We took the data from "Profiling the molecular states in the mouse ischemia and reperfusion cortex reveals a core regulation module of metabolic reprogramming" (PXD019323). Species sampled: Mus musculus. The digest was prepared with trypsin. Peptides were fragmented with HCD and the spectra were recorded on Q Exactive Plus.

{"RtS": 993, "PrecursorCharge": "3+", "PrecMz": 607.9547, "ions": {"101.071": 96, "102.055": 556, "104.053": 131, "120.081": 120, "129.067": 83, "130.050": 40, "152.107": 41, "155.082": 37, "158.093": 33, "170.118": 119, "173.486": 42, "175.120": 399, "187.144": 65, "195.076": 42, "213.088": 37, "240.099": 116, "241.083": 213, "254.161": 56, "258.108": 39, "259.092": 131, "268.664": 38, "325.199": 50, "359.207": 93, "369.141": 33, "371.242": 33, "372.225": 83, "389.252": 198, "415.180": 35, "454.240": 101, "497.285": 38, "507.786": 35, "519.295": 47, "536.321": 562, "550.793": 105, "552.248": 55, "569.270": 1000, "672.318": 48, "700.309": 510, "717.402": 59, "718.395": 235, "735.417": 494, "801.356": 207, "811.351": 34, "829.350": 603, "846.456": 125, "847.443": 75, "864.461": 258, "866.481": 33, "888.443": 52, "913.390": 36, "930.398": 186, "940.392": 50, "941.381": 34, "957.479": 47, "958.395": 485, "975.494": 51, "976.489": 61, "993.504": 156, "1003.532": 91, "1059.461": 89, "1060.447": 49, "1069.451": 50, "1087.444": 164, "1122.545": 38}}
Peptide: RPAEDMEEEQAFK(hib)R, 90%
Calculated mass: 1820.8363 Da
Precursor error: +3.3 ppm
Bonds covered: 11 of 13
Observed mass: 1820.842 Da
Fragment ions: 175.120: y1, 389.252: y2, 536.321: y3, 268.664: y3(2+), 735.417: y5, 864.461: y6, 993.504: y7, 1122.545: y8, 254.161: b2, 325.199: b3, 454.240: b4, 569.270: b5, 700.309: b6, 829.350: b7, 415.180: b7(2+), 958.395: b8, 1087.444: b9, 158.093: y1-NH3, 371.242: y2-H2O, 372.225: y2-NH3, 519.295: y3-NH3, 718.395: y5-NH3, 846.456: y6-H2O, 975.494: y7-H2O, 552.248: b5-NH3, 940.392: b8-H2O, 672.318: a6, 801.356: a7, 930.398: a8, 240.099: internal-EQ-H2O, 241.083: internal-EE-H2O, 258.108: internal-EQ, 259.092: internal-EE, 101.071: imm. Q, 102.055: imm. E, 104.053: imm. M, 120.081: imm. F, 976.489: y7-H2O M+1